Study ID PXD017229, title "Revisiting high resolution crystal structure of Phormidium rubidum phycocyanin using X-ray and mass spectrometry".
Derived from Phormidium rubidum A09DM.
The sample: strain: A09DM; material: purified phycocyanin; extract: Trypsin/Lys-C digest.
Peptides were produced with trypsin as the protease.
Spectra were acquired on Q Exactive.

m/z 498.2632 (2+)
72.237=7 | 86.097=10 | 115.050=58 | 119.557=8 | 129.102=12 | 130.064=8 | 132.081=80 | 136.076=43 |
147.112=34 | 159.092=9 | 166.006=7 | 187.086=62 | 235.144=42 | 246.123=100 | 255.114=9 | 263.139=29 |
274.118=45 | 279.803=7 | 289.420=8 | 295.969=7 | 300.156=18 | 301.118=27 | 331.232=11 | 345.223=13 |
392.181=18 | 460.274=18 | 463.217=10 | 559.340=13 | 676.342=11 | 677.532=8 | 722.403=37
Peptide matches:
1) SWYVEALK	0.99
Elemental formula: C48H70N10O13
Precursor error: -0.5 ppm
Backbone bonds with an ion: 5 of 7
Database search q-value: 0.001
Peptide ends: one end was not made by the enzyme
Order not shown by the fragments: S1-W2, A6-L7
Fragment assignments:
147.11	y1
331.23	y3
460.27	y4
559.34	y5
722.40	y6
274.12	b2
129.10	y1-H2O
246.12	a2
235.14	int YV-CO
263.14	int YV
300.16	int VEA
392.18	int YVE
463.22	int YVEA
86.10	immonium L/I
136.08	immonium Y
159.09	immonium W